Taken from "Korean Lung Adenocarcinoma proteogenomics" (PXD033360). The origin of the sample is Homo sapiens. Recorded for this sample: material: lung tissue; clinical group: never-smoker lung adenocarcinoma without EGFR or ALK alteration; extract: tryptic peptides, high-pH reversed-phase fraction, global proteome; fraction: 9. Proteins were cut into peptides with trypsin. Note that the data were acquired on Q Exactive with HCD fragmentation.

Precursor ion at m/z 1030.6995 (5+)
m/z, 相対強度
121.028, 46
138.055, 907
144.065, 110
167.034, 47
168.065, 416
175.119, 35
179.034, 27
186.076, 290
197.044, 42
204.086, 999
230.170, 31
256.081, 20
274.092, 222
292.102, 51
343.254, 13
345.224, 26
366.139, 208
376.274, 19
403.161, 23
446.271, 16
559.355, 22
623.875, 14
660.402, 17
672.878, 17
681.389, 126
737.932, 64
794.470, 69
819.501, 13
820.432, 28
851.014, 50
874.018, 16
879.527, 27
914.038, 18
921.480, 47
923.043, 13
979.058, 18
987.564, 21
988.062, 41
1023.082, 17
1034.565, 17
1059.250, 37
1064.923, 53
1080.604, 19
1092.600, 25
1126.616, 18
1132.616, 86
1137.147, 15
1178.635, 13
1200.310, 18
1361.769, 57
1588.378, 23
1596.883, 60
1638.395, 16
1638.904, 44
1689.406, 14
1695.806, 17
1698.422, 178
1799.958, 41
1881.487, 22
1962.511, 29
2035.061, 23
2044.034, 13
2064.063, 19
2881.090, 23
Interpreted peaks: 175.119 [y1], 345.224 [y3], 446.271 [y4], 559.355 [y5], 660.402 [y6], 820.432 [y7], 921.480 [y8], 1034.565 [y9], 343.254 [b1], 623.875 [b9++], 1361.769 [b10], 681.389 [b10++], 737.932 [b11++], 794.470 [b12++], 851.014 [b13++], 879.527 [b14++], 923.043 [b15++], 987.564 [b16++], 1023.082 [b17++], 819.501 [b5-NH3], 672.878 [b10-NH3++], 914.038 [b15-H2O++], 979.058 [b16-NH3++], 138.055 [oxonium HexNAc fragment], 144.065 [oxonium HexNAc fragment], 168.065 [oxonium HexNAc-2H2O], 186.076 [oxonium HexNAc-H2O], 204.086 [oxonium HexNAc], 274.092 [oxonium NeuAc-H2O], 292.102 [oxonium NeuAc], 366.139 [oxonium HexHexNAc], 1064.923 [Y0+++], 1132.616 [Y1+++], 1200.310 [Y2+++], 1596.883 [Y0++], 1698.422 [Y1++], 1799.958 [Y2++], 230.170 [tag ion], 988.062 [b16++ isotope]
Potential peptides:
- [TMT6plex]-LSLHRPALEDLLLGSEAN[Glycan:HexNAc5Hex4NeuAc1]LTC[Carbamidomethyl]TLTGLR at M+2 (0.90)
Modifications: a TMT 6/10/11-plex tag on the N-terminus, an N-glycan of composition HexNAc5Hex4NeuAc1 on N18 and carbamidomethylation on C21; Chemical formula: C211[13C]4H361N44[15N]O96S; Share of listed intensity explained: 88%; Cleavages seen: 18 of 26; Residues whose order the peaks leave open: S2-E9, G25-L26